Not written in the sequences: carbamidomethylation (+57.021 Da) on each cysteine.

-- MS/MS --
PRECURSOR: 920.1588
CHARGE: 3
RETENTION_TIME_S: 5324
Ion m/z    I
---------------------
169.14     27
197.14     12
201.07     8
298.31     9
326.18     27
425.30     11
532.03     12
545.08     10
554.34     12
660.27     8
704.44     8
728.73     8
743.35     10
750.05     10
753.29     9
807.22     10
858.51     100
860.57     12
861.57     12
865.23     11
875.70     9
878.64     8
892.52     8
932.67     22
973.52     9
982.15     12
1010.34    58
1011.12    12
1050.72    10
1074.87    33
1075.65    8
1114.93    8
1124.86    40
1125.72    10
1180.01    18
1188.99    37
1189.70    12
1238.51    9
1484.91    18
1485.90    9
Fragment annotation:
704.44 → y6
860.57 → y8 +GV
545.08 → y10++ +EV
1484.91 → y14
743.35 → y14++
875.70 → y17++ +AGH
1010.34 → y20++ +GVL
1074.87 → y21++ +E
750.05 → y22+++ +V
1188.99 → y23++ +E
1238.51 → y24++ +V
858.51 → y25+++ +P
1114.93 → y22-H2O++
169.14 → b2-H2O
878.64 → b9-H2O
1485.90 → y14 iso1
Best match: VSPVEVEGVLAGHPDIAEVGVTELSVR, 90%
Theoretical neutral mass: 2757.4549 Da
Precursor mass error: -0.1 ppm
Cleavages seen: 11 of 26
Precursor neutral mass: 2757.455 Da
Residues whose order the peaks leave open: V1-S2, G8-L10, A11-H13, P14-A17, E18-V19, G20-V21, T22-R27

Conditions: The biological source of the sample is Methylorubrum extorquens PA1. The sample: strain: PA1; material: bacterial cells. Enzyme used for proteolysis: trypsin. The instrument in this experiment was Orbitrap Fusion; ions were fragmented by HCD. Fragment tolerance: 0.5 m/z.